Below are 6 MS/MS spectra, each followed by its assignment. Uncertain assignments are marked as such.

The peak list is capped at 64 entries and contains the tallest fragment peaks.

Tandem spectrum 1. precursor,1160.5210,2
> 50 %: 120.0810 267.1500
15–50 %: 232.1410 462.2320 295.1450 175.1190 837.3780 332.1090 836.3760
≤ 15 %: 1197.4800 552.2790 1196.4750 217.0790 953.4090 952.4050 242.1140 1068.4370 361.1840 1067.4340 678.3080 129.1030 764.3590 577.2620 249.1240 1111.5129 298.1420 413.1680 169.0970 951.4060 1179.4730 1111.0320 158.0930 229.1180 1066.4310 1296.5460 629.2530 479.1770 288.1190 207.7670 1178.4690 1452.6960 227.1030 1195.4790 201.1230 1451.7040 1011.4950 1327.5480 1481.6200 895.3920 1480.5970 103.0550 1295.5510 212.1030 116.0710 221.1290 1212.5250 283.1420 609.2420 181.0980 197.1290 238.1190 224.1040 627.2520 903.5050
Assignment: ASTIQS(ph)PVKDTSEMPDTFER isolated at M+1, 0.45; else AST(ph)IQSPVKDTSEMPDTFER isolated at M+1, 0.05
Fragment annotation for the first candidate:
120.0810,imm. F
158.0930,y1-NH3
175.1190,y1
242.1140,b3-H2O
552.2790,y4
764.3590,y6
895.3920,y7
1111.0320,p-H3PO4++
1212.5250,y10
1327.5480,y11

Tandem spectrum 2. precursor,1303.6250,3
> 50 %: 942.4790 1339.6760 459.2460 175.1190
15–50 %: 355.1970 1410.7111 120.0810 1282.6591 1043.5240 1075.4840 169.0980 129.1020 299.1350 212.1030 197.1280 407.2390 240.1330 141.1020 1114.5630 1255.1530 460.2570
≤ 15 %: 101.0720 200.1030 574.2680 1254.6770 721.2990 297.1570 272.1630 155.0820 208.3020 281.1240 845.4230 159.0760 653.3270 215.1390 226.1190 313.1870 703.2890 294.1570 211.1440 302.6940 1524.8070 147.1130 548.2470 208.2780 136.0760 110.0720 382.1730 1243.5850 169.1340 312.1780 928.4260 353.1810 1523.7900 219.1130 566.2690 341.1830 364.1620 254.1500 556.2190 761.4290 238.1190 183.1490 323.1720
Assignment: TGLT(ph)PGGSGSMFPAPSPNSTLFAQLAGPAATPGTIDFHR isolated at M+2, 0.30; else TGLTPGGSGSMFPAPS(ph)PNSTLFAQLAGPAATPGTIDFHR isolated at M+2, 0.30; else TGLTPGGSGS(ph)MFPAPSPNSTLFAQLAGPAATPGTIDFHR isolated at M+2, 0.10; else TGLTPGGS(ph)GSMFPAPSPNSTLFAQLAGPAATPGTIDFHR isolated at M+2, 0.10
Fragment annotation for the first candidate:
101.0720,imm. Q
110.0720,imm. H
120.0810,imm. F
141.1020,PA-CO internal
155.0820,PG internal
159.0760,b2
169.0980,PA internal
175.1190,y1
197.1280,TL-H2O internal
200.1030,AQ internal
212.1030,PN internal
215.1390,TL internal
219.1130,FA internal
226.1190,AGP internal
240.1330,PAA internal
254.1500,b3-H2O
272.1630,b3
281.1240,SPN-H2O internal
297.1570,AGPA internal
299.1350,SPN internal
312.1780,y2
313.1870,AQL internal
341.1830,PAAT internal
353.1810,PAPS internal
355.1970,b4-H3PO4
459.2460,y3
460.2570,LFAQ internal
574.2680,y4
653.3270,b8-H3PO4
845.4230,y7
928.4260,b11-H3PO4
942.4790,y8
1043.5240,y9
1075.4840,b12-H3PO4
1114.5630,y10
1243.5850,b14-H3PO4
1282.6591,y12
1339.6760,y13
1410.7111,y14
1523.7900,y15

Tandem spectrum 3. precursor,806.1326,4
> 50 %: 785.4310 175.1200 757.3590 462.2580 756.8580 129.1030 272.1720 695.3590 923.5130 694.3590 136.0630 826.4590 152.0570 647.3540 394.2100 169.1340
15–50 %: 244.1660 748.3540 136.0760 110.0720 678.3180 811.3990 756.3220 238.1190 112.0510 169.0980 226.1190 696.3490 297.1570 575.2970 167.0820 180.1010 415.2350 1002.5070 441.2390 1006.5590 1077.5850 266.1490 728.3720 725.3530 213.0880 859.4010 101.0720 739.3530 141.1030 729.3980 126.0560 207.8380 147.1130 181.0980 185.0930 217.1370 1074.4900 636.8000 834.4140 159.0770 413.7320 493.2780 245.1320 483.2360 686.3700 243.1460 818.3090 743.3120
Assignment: KNSTLS(ph)ITSNANNQPPAQVAT(ph)PPAQQQVR isolated at M+1, 0.25; else KNS(ph)TLSITSNANNQPPAQVAT(ph)PPAQQQVR isolated at M+1, 0.20; else KNSTLSITS(ph)NANNQPPAQVAT(ph)PPAQQQVR isolated at M+1, 0.15; else KNST(ph)LSITSNANNQPPAQVAT(ph)PPAQQQVR isolated at M+1, 0.10
Fragment annotation for the first candidate:
101.0720,imm. Q
175.1200,y1
226.1190,b2-NH3
243.1460,b2
266.1490,PPA internal
297.1570,PAQ internal
394.2100,QPPA internal
413.7320,y7++
462.2580,y8++
493.2780,PPAQV internal
728.3720,b14-H3PO4++
729.3980,y6
785.4310,y15-H3PO4++
826.4590,y7
834.4140,y15++
923.5130,y8
1006.5590,y9-H3PO4
1077.5850,y10-H3PO4

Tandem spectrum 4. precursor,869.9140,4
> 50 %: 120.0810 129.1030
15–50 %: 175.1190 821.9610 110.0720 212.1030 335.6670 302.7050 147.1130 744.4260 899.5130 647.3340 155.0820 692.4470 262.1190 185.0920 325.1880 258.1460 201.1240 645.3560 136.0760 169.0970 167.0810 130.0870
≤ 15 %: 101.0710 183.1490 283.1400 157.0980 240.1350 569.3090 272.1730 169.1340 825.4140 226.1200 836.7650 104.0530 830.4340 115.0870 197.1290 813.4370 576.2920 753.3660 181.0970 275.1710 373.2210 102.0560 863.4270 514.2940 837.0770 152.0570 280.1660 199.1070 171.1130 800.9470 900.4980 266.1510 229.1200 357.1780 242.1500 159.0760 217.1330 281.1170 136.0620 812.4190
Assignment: KSNPNS(ph)PATVEPNLLEADFDDGGPSVVEQIQK isolated at M+1, 0.50; else KS(ph)NPNSPATVEPNLLEADFDDGGPSVVEQIQK isolated at M+1, 0.05
Fragment annotation for the first candidate:
101.0710,imm. Q
102.0560,imm. E
120.0810,imm. F
129.1030,y1-H2O
130.0870,y1-NH3
147.1130,y1
199.1070,b2-NH3
212.1030,GGP internal
258.1460,y2-NH3
275.1710,y2
325.1880,PNL internal
357.1780,VEQ internal
514.2940,y9++
645.3560,y5
744.4260,y6

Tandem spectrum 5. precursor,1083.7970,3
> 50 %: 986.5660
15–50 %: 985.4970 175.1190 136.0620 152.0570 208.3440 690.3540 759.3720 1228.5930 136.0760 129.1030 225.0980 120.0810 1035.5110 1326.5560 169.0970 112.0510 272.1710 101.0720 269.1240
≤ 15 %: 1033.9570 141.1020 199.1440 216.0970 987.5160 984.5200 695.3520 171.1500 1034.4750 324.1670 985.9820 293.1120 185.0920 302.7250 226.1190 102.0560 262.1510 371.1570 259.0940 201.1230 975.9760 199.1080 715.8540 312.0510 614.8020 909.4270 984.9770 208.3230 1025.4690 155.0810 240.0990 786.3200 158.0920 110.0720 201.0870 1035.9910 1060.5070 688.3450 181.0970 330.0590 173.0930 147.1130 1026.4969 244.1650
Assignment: SHVELEEQQSS(ph)PTAATFPASDVAS(ph)TAANSR isolated at M+1, 0.35; else SHVELEEQQS(ph)SPTAATFPASDVAS(ph)TAANSR isolated at M+1, 0.15; else SHVELEEQQSS(ph)PTAATFPASDVAST(ph)AANSR isolated at M+1, 0.15; else SHVELEEQQSSPTAAT(ph)FPASDVAS(ph)TAANSR isolated at M+1, 0.10
Fragment annotation for the first candidate:
101.0720,imm. Q
102.0560,imm. E
110.0720,imm. H
120.0810,imm. F
158.0920,y1-NH3
175.1190,y1
225.0980,b2
262.1510,y2
324.1670,b3
371.1570,PASD internal
614.8020,y13-H3PO4++
759.3720,y8-H3PO4
786.3200,y7
1060.5070,y11-H3PO4
1228.5930,y13-H3PO4

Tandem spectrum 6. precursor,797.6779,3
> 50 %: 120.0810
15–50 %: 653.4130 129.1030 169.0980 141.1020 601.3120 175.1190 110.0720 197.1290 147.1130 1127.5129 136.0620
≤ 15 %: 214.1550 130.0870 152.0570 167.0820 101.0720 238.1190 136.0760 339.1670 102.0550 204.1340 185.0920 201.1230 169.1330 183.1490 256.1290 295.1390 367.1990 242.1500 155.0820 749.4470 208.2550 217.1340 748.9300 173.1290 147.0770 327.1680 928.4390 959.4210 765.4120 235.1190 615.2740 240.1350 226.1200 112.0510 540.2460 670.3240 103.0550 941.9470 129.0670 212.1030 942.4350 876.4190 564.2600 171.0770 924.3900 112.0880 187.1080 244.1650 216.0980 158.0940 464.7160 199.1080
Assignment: QLNSDGPFSAFPASSDS(ph)PHYGK isolated at M+2, 0.80; else QLNSDGPFSAFPASS(ph)DSPHYGK isolated at M+2, 0.05
Fragment annotation for the first candidate:
101.0720,a1
110.0720,imm. H
120.0810,imm. F
129.1030,y1-H2O
130.0870,y1-NH3
136.0760,imm. Y
147.1130,y1
187.1080,y2-NH3
204.1340,y2
214.1550,a2
238.1190,PAS-H2O internal
242.1500,b2
256.1290,PAS internal
339.1670,b3-NH3
367.1990,y3
540.2460,b5-H2O
564.2600,y11-H3PO4++
601.3120,y5
615.2740,b6
670.3240,y6-H3PO4
959.4210,y9-H3PO4
1127.5129,y11-H3PO4

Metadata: Sample organism: Neurospora crassa. Cleaved with trypsin. The data come from Q Exactive.